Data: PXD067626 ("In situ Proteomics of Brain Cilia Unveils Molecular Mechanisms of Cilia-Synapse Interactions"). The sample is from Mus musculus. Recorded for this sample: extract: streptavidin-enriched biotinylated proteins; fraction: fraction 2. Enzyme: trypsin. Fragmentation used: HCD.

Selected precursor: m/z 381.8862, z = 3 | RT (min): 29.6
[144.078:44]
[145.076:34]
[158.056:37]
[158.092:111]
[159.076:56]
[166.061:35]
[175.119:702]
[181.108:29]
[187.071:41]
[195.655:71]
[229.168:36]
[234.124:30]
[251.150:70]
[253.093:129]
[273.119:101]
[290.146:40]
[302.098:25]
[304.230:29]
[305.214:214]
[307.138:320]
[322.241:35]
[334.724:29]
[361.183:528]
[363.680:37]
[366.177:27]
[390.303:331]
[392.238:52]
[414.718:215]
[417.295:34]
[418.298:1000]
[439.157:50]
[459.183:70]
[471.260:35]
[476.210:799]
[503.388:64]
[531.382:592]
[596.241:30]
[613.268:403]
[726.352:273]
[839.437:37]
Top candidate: [+304.2071]-ILHDADR [0.99]
Modifications: a TMTpro tag on the N-terminus
Precursor error: -0.1 ppm
Intensity explained: 90%
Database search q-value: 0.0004
Protein match: Phosphatidylinositol 4-kinase alpha (Pi4ka, E9Q3L2)
Position in protein: 420-426
Neutral mass: 1142.637 Da
What each peak is:
[144.078:44] "none"
[145.076:34] "none"
[158.056:37] "none"
[158.092:111] "y1-NH3"
[159.076:56] "internal DA-CO"
[166.061:35] "none"
[175.119:702] "y1"
[181.108:29] "none"
[187.071:41] "internal DA"
[195.655:71] "none"
[229.168:36] "none"
[234.124:30] "none"
[251.150:70] "internal LH"
[253.093:129] "internal HD"
[273.119:101] "y2-NH3"
[290.146:40] "y2"
[302.098:25] "internal DAD"
[304.230:29] "none"
[305.214:214] "tag ion"
[307.138:320] "y5^2"
[322.241:35] "none"
[334.724:29] "b3^2"
[361.183:528] "y3"
[363.680:37] "y6^2"
[366.177:27] "internal LHD"
[390.303:331] "a1"
[392.238:52] "b4^2"
[414.718:215] "none"
[417.295:34] "none"
[418.298:1000] "b1"
[439.157:50] "internal HDAD"
[459.183:70] "y4-NH3"
[471.260:35] "none"
[476.210:799] "y4"
[503.388:64] "a2"
[531.382:592] "b2"
[596.241:30] "y5-NH3"
[613.268:403] "y5"
[726.352:273] "y6"
[839.437:37] "none"